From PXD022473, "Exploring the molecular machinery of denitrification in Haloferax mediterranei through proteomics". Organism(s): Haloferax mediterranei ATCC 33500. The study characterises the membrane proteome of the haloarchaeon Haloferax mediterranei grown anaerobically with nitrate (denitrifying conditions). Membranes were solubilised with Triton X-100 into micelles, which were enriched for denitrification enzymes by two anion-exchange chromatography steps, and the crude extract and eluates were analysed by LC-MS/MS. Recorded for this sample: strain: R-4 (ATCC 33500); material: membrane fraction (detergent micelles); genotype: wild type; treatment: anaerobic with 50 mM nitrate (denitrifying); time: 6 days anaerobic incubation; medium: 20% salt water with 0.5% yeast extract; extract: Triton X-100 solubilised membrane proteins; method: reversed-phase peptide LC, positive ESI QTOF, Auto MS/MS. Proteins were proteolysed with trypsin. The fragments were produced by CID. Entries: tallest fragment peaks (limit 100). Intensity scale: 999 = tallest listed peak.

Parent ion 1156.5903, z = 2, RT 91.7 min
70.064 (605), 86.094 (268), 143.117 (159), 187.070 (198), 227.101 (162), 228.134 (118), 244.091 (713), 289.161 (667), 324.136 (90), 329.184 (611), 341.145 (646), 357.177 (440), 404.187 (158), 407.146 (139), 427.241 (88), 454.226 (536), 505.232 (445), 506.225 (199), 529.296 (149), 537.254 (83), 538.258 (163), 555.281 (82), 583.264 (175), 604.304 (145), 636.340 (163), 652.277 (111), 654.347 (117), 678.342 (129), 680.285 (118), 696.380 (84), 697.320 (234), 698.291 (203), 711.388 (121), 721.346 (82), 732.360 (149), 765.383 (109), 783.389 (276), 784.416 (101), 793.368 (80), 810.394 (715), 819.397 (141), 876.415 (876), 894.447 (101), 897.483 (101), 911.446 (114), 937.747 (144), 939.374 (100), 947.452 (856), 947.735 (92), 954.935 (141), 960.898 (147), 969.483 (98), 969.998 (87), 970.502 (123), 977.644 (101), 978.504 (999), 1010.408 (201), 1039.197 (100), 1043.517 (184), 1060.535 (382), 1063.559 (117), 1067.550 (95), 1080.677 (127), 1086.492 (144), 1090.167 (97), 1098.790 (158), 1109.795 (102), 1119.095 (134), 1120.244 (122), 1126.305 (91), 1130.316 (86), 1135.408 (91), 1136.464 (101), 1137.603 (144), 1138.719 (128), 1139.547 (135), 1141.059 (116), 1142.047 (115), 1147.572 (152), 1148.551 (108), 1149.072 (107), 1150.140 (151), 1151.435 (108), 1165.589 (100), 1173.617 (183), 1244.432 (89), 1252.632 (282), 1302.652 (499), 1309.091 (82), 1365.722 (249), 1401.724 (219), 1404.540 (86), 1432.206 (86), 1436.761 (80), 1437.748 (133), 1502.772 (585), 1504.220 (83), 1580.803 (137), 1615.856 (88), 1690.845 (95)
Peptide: DAGLPENITVEIIAGSQVTDNR
Confidence: 0.99
Mods: none
Molecular formula: C97H162N28O37
Monoisotopic mass: 2311.1656 Da
Precursor mass error: +0.2 ppm
Share of listed intensity explained: 65%
Bond coverage: 19 of 21
Precursor neutral mass: 2311.166 Da
Annotation: 70.064 imm P; 86.094 imm L/I; 187.070 b2; 227.101 PE internal; 228.134 NI internal; 244.091 b3; 289.161 y2; 341.145 PEN internal; 357.177 b4; 404.187 y3; 454.226 b5; 505.232 y4; 583.264 b6; 604.304 y5; 654.347 PENITV internal; 680.285 b7-NH3; 697.320 b7; 732.360 y6; 793.368 b8-NH3; 810.394 b8; 819.397 y7; 876.415 y8; 911.446 b9; 947.452 y9; 969.483 y18-H2O++; 969.998 y18-NH3++; 970.502 y18-NH3++ iso1; 978.504 y18++; 1043.517 y10-NH3; 1060.535 y10; 1063.559 y20++; 1139.547 b11; 1147.572 parent-H2O++; 1173.617 y11; 1252.632 b12; 1302.652 y12; 1365.722 b13; 1401.724 y13; 1436.761 b14; 1502.772 y14; 1580.803 b16; 1615.856 y15; 1690.845 b17-H2O